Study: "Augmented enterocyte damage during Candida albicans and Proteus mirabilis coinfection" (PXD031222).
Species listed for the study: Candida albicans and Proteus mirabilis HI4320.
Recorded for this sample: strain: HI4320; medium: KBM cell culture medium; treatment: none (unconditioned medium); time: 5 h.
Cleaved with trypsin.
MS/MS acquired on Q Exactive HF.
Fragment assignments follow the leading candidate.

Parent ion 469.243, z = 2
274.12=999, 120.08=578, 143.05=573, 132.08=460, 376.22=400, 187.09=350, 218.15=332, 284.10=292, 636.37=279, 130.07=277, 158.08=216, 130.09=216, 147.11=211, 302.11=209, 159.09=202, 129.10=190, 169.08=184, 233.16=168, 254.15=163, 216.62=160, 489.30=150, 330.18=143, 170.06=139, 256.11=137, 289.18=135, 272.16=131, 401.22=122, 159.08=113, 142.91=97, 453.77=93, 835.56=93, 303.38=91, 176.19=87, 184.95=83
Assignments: 120.08 imm F, 129.10 y(1)-H2O, 130.09 y(1)-NH3, 147.11 y(1), 159.08 int. SA, 159.09 imm W, 218.15 y(2), 272.16 y(3)-NH3, 274.12 a(2), 284.10 b(2)-H2O, 289.18 y(3), 302.11 b(2), 376.22 y(4), 489.30 y(5), 636.37 y(6)
Peptide call: DWFLSAAK
Probability: 99%
Modifications: none | Bonds covered: 6 of 7 | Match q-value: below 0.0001 | Observed mass: 936.471 Da | Stretches of unproven order: D1-W2